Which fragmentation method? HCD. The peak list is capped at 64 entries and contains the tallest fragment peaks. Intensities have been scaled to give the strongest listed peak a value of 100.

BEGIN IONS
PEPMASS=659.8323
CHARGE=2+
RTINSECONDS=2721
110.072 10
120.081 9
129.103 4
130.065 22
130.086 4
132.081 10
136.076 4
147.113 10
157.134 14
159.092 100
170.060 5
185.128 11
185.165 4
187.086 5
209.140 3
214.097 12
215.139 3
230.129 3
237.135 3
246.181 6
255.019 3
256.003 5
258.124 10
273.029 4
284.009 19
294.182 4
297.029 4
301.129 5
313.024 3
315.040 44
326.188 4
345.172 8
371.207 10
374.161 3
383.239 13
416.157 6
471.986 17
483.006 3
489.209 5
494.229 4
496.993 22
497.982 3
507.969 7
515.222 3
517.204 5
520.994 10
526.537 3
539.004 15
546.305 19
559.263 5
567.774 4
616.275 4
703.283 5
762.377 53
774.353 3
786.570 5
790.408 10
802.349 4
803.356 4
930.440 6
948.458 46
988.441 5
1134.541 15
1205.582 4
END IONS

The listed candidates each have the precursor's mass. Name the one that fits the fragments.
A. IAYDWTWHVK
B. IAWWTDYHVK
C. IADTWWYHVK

B. Matched ions (b and y): 7 for A, 11 for B and 8 for C.

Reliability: 0.99
Fragment annotation: {"110.07": "immonium H", "129.10": "y1-H2O", "130.09": "y1-NH3", "136.08": "immonium Y", "147.11": "y1", "157.13": "a2", "159.09": "immonium W", "185.13": "b2", "209.14": "HV-CO internal", "230.13": "AW-CO internal", "237.14": "HV internal", "246.18": "y2", "258.12": "AW internal", "301.13": "YH internal", "371.21": "b3", "383.24": "y3", "416.16": "DYH internal", "515.22": "DYHV internal", "517.20": "TDYH internal", "546.31": "y4", "559.26": "y8-NH3++", "567.77": "y8++", "762.38": "y6", "930.44": "y7-H2O", "948.46": "y7", "1134.54": "y8", "1205.58": "y9"}